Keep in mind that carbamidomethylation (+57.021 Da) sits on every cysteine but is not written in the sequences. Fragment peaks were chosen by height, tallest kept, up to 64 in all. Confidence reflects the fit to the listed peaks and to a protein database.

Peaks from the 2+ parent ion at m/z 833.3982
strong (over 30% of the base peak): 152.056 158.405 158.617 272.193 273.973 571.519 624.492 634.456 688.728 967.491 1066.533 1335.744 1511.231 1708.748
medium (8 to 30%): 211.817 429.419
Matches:
* (-17.03)-QQCSLVDGKNTFSAK (confidence 0.60)
Annotation:
967.491,y9
1066.533,y10

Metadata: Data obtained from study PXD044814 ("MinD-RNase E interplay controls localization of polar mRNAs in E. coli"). The sample under study is from Escherichia coli. Experimental condition: strain: chi1488 (minicell-producing); material: minicells (cell poles); extract: anti-GFP pull-down of MS2-GFP-bound RNA, on-bead tryptic digest. Digestion: trypsin. For these measurements the instrument was Q Exactive Plus. These are deconvoluted peaks, so an ion of higher charge, the precursor included, can appear at its 1+ m/z.